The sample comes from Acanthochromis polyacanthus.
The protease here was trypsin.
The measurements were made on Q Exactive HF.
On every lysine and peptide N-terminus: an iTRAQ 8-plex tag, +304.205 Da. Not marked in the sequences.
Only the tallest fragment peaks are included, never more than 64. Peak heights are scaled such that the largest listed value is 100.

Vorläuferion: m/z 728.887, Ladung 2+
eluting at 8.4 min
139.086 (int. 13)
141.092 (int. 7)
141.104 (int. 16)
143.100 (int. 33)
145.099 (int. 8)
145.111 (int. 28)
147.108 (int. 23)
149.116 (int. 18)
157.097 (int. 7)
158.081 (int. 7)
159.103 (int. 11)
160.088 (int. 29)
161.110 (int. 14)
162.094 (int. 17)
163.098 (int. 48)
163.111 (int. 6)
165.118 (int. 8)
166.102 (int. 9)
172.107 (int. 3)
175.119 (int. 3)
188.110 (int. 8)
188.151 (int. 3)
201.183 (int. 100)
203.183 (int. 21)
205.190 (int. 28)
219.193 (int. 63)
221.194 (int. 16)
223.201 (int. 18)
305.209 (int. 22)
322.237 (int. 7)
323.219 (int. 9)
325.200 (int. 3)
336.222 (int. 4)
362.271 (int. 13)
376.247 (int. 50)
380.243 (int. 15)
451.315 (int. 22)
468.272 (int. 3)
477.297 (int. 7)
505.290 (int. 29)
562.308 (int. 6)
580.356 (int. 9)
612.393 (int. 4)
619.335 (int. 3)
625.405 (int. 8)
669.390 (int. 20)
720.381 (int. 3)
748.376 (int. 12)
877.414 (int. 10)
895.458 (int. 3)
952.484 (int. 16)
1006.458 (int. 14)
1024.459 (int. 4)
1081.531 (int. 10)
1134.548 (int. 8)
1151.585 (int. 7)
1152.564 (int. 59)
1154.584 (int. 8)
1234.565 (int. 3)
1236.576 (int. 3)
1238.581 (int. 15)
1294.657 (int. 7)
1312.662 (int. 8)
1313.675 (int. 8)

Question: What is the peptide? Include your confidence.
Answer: AEGGEEEK
Confidence: confident
Close rivals: none in contention

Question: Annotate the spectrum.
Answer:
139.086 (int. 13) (?)
141.092 (int. 7) (?)
141.104 (int. 16) (?)
143.100 (int. 33) (?)
145.099 (int. 8) (?)
145.111 (int. 28) (?)
147.108 (int. 23) (?)
149.116 (int. 18) (?)
157.097 (int. 7) (?)
158.081 (int. 7) (?)
159.103 (int. 11) (?)
160.088 (int. 29) (?)
161.110 (int. 14) (?)
162.094 (int. 17) (?)
163.098 (int. 48) (?)
163.111 (int. 6) (?)
165.118 (int. 8) (?)
166.102 (int. 9) (?)
172.107 (int. 3) (?)
175.119 (int. 3) (?)
188.110 (int. 8) (?)
188.151 (int. 3) (?)
201.183 (int. 100) (?)
203.183 (int. 21) (?)
205.190 (int. 28) (?)
219.193 (int. 63) (?)
221.194 (int. 16) (?)
223.201 (int. 18) (?)
305.209 (int. 22) (intact tag)
322.237 (int. 7) (?)
323.219 (int. 9) (?)
325.200 (int. 3) (?)
336.222 (int. 4) (?)
362.271 (int. 13) (?)
376.247 (int. 50) (b1)
380.243 (int. 15) (?)
451.315 (int. 22) (y1)
468.272 (int. 3) (?)
477.297 (int. 7) (a2)
505.290 (int. 29) (b2)
562.308 (int. 6) (b3)
580.356 (int. 9) (y2)
612.393 (int. 4) (?)
619.335 (int. 3) (b4)
625.405 (int. 8) (?)
669.390 (int. 20) (?)
720.381 (int. 3) (prec-NH3 2+)
748.376 (int. 12) (b5)
877.414 (int. 10) (b6)
895.458 (int. 3) (y5)
952.484 (int. 16) (y6)
1006.458 (int. 14) (b7)
1024.459 (int. 4) (?)
1081.531 (int. 10) (y7)
1134.548 (int. 8) (?)
1151.585 (int. 7) (?)
1152.564 (int. 59) (?)
1154.584 (int. 8) (?)
1234.565 (int. 3) (?)
1236.576 (int. 3) (?)
1238.581 (int. 15) (?)
1294.657 (int. 7) (?)
1312.662 (int. 8) (?)
1313.675 (int. 8) (?)

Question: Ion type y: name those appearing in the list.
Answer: y1, y2, y5, y6 and y7.

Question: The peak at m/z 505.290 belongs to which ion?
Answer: Identity of m/z 505.290: b2 - the first 2 residues (AE), charge 1+.

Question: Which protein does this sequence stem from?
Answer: Si:ch211-137a8.4 (A0A3Q1GQ58), residues 386 to 393.

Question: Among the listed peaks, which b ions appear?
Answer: b1, b2, b3, b4, b5, b6 and b7.